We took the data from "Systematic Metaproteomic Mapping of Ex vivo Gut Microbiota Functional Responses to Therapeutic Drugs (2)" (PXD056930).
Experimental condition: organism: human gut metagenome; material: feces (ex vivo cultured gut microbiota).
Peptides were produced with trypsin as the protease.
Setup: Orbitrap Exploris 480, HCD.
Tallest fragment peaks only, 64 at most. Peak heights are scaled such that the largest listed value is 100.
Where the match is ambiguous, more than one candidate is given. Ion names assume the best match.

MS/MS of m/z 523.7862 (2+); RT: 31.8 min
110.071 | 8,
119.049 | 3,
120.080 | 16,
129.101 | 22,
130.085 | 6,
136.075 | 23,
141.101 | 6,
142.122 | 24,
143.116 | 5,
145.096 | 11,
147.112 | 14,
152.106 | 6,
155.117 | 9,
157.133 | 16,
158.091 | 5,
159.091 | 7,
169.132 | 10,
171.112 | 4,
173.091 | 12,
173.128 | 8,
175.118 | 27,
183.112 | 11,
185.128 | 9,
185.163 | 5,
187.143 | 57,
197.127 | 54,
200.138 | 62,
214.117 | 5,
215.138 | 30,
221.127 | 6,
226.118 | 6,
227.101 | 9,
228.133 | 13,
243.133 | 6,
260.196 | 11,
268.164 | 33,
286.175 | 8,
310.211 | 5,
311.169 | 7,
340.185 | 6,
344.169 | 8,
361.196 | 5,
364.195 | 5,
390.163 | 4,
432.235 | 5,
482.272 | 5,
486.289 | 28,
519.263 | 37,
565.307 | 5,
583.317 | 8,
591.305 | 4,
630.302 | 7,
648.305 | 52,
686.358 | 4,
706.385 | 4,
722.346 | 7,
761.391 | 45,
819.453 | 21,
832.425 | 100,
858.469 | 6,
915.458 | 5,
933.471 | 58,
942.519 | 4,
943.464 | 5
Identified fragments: 145.096 [internal-TA-CO] | 157.133 [internal-AL-CO] | 158.091 [y1-NH3] | 159.091 [imm. W] | 173.091 [internal-TA] | 175.118 [y1] | 185.128 [internal-AL] | 187.143 [a2] | 197.127 [b2-H2O] | 215.138 [b2] | 243.133 [internal-LE] | 268.164 [b3-H2O] | 286.175 [b3] | 344.169 [y2-NH3] | 361.196 [y2] | 432.235 [y3] | 519.263 [y4] | 630.302 [y5-H2O] | 648.305 [y5] | 761.391 [y6] | 832.425 [y7] | 915.458 [y8-H2O] | 933.471 [y8]
Peptide matches:
#1 ITALESAWR (confidence 99%)
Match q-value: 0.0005